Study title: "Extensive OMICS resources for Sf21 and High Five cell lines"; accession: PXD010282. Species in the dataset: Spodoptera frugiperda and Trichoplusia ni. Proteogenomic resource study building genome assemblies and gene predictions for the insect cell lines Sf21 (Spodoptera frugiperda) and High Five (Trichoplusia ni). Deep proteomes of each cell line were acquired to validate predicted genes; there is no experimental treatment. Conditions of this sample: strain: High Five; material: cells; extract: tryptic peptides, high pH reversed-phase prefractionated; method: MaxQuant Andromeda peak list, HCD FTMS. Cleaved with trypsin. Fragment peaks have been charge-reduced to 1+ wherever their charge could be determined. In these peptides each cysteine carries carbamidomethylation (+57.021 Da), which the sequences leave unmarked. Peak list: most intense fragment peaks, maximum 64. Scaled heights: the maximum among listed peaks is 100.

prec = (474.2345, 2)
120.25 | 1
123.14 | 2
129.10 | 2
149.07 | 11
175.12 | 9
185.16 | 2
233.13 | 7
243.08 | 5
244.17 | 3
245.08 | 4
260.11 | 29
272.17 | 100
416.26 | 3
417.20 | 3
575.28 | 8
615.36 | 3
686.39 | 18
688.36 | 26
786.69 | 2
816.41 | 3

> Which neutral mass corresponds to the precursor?
946.454 Da, obtained as 2 × (m/z − 1.00728).

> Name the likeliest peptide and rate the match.
MQLTSDPR (firm)

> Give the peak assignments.
175.12: y1 | 243.08: b2-NH3 | 260.11: b2 | 272.17: y2 | 417.20: LTSD internal | 575.28: y5 | 688.36: y6 | 816.41: y7

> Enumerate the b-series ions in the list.
b2.